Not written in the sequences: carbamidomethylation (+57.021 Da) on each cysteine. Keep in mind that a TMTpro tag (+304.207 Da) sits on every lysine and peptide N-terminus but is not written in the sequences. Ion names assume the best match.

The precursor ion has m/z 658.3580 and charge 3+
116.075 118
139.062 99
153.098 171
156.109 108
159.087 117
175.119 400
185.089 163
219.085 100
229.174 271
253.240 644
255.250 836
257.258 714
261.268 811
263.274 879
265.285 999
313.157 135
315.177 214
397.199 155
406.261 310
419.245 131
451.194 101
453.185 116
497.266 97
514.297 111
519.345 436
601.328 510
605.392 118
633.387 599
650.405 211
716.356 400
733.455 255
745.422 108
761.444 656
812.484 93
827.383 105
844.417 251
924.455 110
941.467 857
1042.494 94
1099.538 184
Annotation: y1 (175.119) | y4 (514.297) | y5 (601.328) | y6 (716.356) | y7 (844.417) | y8 (941.467) | y10 (1099.538) | b1 (406.261) | b2 (519.345) | b3 (633.387) | b4 (761.444) | y4-NH3 (497.266) | y7-NH3 (827.383) | a3 (605.392) | a4 (733.455)
Candidate: TLNQLGTPQDSPELR
Assignment confidence: firm, 99%
PTMs: only the fixed ones
Calculated monoisotopic mass: 1972.0550 Da
Mass error: -1.4 ppm
Share of listed intensity explained: 41%
Bond coverage: 11 of 14
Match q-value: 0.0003
Precursor neutral mass: 1972.052 Da

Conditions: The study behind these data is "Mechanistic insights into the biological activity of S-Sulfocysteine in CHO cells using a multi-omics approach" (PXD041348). The specimen is from Cricetulus griseus. Experimental condition: run type: fraction series; strain: CHO-K1 GS; material: cells; extract: tryptic peptides, high pH reversed-phase fraction; fraction: fraction 2. The sample was digested using trypsin. Run on timsTOF Pro.